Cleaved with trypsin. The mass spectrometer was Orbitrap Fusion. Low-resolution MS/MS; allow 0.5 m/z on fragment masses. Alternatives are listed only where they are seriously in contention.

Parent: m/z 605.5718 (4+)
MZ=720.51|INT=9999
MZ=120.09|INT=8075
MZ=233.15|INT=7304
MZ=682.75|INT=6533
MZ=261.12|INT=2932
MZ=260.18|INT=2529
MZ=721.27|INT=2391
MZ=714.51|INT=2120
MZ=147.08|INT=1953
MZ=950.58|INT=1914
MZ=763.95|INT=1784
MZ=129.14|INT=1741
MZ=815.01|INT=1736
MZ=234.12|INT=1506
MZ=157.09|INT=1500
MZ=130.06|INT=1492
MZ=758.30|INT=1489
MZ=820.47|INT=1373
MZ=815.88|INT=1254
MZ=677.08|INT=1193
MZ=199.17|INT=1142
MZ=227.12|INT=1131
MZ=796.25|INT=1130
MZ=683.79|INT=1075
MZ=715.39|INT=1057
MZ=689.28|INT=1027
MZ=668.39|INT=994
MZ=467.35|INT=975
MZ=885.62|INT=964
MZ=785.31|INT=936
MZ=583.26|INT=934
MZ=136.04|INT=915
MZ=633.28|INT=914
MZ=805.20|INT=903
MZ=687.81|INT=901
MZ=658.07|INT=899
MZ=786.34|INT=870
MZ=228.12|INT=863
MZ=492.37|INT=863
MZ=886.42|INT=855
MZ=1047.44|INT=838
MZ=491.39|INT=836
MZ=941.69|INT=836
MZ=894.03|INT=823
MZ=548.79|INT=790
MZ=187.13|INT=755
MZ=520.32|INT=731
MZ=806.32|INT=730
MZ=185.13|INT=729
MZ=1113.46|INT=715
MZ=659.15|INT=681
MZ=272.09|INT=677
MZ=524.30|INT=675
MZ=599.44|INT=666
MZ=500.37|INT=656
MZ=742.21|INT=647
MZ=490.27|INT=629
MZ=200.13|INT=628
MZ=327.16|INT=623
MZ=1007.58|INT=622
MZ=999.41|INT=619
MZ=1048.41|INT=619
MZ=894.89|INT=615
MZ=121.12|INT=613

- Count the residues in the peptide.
  20 residues in total.

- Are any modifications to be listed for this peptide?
  The answer is no.

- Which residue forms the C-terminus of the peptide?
  Lysine [K].

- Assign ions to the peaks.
  147.08: y1 +K
260.18: y2 +L
520.32: y4 +ME
633.28: y5 +I
796.25: y6 +Y
467.35: y7++ +H
1047.44: y8 +N
524.30: y8++
687.81: y11++ +ITI
682.75: y17+++
720.51: y18+++ +I
261.12: b2 +FL
894.03: b15++
950.58: b16++ +I
129.14: y1-H2O
941.69: b16-H2O++
233.15: a2
120.09: F immonium
136.04: Y immonium
1048.41: y8 isotope

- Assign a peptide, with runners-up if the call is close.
  FLITDRPSDITINHYIMELK
Certainty: 99%
Close rivals: n/a

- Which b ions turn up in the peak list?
  b2, b15 and b16.

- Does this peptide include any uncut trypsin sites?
  Zero.

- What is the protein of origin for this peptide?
  PRL-1 phosphatase (PRL-1, O61722, Drosophila melanogaster), residues 24 to 43.

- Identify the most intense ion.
  The annotation at m/z 720.51 is y18+++, which stands for the last 18 residues (ITDRPSDITINHYIMELK), charge 3+.